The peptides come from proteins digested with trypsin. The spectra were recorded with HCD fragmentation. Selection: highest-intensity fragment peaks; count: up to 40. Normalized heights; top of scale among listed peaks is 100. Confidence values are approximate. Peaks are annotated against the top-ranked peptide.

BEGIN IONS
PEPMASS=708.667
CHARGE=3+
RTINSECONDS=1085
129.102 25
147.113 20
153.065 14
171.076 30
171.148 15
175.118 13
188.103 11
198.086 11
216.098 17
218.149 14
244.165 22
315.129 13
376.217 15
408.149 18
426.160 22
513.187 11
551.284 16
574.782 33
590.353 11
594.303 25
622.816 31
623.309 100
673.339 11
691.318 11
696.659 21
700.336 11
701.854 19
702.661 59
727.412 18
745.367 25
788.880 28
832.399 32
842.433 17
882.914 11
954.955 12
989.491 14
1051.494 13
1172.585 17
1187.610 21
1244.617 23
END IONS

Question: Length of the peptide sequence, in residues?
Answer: Its length is 22 residues.

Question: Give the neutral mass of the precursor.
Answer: It comes to 2122.979 Da, via (m/z − 1.00728) × 3.

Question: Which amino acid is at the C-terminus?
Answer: That is lysine (K).

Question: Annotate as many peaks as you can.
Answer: 702.661 (precursor-18^3+), 832.399 (y17^2+), 622.816 (y12^2+), 788.880 (y16^2+), 594.303 (y11^2+), 745.367 (y15^2+), 129.102 (y1-18), 1244.617 (y12), 1187.610 (y11), 147.113 (y1), 701.854 (y14^2+), 727.412 (y7), 842.433 (y8), 216.098 (b2), 376.217 (y4), 989.491 (y9), 218.149 (y2), 954.955 (y20^2+), 188.103 (a2), 882.914 (y18^2+), 673.339 (y13^2+), 198.086 (b2-18), 590.353 (y6)

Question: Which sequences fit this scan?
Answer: QSGSTSSSGTGPTFDHTLGTAK
P(correct): 99%

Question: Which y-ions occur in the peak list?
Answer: y1, y2, y4, y6, y7, y8, y9, y11, y12, y13, y14, y15, y16, y17, y18 and y20.

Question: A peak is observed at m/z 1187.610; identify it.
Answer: m/z 1187.610, ion y11, the last 11 residues (PTFDHTLGTAK), charge 1+.

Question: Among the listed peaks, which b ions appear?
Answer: b2.

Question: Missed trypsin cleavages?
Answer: Count: 0.